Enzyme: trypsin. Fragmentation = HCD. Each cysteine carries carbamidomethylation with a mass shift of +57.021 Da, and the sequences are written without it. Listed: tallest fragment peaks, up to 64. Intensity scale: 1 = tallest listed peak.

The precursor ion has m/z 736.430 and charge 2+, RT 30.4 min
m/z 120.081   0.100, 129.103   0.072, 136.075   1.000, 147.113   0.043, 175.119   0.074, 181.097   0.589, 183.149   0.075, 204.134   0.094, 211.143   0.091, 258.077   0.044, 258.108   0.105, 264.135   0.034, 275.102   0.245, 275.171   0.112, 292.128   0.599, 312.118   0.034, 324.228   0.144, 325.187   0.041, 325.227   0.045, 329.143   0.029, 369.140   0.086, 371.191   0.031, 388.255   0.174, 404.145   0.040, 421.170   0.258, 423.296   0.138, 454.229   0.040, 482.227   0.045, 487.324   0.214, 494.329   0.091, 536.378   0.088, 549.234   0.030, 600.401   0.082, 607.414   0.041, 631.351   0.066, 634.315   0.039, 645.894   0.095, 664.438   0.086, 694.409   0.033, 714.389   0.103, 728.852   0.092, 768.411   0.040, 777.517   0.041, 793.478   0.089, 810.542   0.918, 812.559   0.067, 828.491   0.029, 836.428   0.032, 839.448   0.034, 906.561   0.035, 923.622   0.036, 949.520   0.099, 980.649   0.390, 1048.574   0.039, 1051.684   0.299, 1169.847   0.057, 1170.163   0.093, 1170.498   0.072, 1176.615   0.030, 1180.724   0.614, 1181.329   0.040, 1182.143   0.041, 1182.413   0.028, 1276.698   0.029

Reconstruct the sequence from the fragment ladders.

Given a precursor m/z of 736.430 and a charge of 2+, the neutral mass equals 1470.845 Da.

With water plus a proton (19.018) as the starting point, the y ladder from the C-terminus reads:
y1 147.113: +128.095 = K
y2 204.134: +57.021 = G
y3 275.171: +71.037 = A
y4 388.255: +113.084 = L/I
y5 487.324: +99.069 = V
y6 600.401: +113.077 = L/I
y8 810.542: +210.141 = possibly L/I + P
y9 923.622: +113.080 = L/I
y10 980.649: +57.027 = G
y11 1051.684: +71.035 = A
y12 1180.724: +129.040 = perhaps E
Gap between the last y ion and the whole peptide (MH+): 291.13 = possibly Q + Y

From the N-terminus, the b series, with one proton (1.007) as its origin:
b2 292.128: +291.121 = possibly Q + Y
b3 421.170: +129.042 = perhaps E
b 549.234: +128.064 = possibly Q, or A + G

Together the steps give <291.121><129.042>AGL<210.141>LVLAGK, with each open stretch written as its mass. Mass does not tell L from I, so L stands for either.

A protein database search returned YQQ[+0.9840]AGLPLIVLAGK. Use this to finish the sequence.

The gap of 291.121 is YQ, calculated 291.122.
The gap of 129.042 is Q[+0.9840], calculated 129.043.
The gap of 210.141 is PL, calculated 210.137.
Total: 1470.845 Da calculated, 1470.845 Da from the precursor.

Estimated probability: 99%
Peaks accounted for: y1-H2O 129.10 | imm. Y 136.08 | y1 147.11 | int(LP-CO) 183.15 | y2 204.13 | int(LP) 211.14 | int(QQ[+0.9840]) 258.11 | a2 264.14 | b2-NH3 275.10 | y3 275.17 | b2 292.13 | int(LPL) 324.23 | int(QQ[+0.9840]A) 329.14 | int(Q[+0.9840]AGL) 371.19 | y4 388.26 | b3-NH3 404.15 | b3 421.17 | int(PLIV) 423.30 | y5 487.32 | int(PLIVL) 536.38 | b5 549.23 | y6 600.40 | int(PLIVLA) 607.41 | y8 810.54 | y9 923.62 | y10 980.65 | y11 1051.68 | y12 1180.72